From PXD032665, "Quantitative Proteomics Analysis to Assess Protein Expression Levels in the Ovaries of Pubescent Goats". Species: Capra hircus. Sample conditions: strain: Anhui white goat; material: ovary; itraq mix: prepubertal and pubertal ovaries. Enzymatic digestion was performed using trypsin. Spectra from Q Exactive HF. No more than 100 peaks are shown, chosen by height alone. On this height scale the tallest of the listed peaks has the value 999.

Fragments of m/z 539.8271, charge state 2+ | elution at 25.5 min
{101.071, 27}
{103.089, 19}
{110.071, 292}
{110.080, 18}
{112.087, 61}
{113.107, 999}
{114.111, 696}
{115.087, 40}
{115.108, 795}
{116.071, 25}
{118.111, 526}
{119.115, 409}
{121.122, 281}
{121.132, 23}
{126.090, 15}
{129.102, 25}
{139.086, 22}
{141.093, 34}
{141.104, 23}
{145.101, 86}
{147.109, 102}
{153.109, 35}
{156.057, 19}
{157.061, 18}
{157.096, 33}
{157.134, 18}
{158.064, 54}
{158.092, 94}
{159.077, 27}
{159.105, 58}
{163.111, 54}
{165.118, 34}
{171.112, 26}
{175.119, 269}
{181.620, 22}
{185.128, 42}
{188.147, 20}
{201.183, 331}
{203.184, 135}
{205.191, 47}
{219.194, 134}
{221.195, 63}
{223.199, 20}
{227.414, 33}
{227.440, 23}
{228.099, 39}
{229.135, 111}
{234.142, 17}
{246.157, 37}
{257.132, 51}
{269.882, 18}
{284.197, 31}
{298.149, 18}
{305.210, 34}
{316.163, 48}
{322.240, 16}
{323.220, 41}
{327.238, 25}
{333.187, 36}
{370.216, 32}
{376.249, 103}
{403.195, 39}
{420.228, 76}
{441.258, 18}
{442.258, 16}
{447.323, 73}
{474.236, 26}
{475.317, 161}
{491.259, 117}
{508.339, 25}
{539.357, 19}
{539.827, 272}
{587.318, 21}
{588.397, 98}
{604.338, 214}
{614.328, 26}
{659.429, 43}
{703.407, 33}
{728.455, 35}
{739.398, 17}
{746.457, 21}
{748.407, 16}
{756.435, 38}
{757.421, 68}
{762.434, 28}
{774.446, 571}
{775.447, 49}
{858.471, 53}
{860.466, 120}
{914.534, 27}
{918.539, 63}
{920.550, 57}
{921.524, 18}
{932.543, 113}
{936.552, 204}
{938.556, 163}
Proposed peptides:
1. [+304.2054]-AVLAASSR, likely, 80%
2. [+304.2054]-AVLASASR, unlikely, 10%
The order of two neighbouring residues is in doubt.
Interpreted peaks under the best match: 112.087 [Imm-R-17], 113.107 [reporter], 114.111 [reporter], 115.108 [reporter], 118.111 [reporter], 119.115 [reporter], 121.122 [reporter], 158.092 [y1-17], 175.119 [y1], 284.197 [int(VLA)], 305.210 [whole tag], 376.249 [b1], 403.195 [y4-17], 420.228 [y4], 447.323 [a2], 474.236 [y5-17], 475.317 [b2], 491.259 [y5], 539.827 [prec(2+)], 587.318 [y6-17], 588.397 [b3], 604.338 [y6], 659.429 [b4], 703.407 [y7]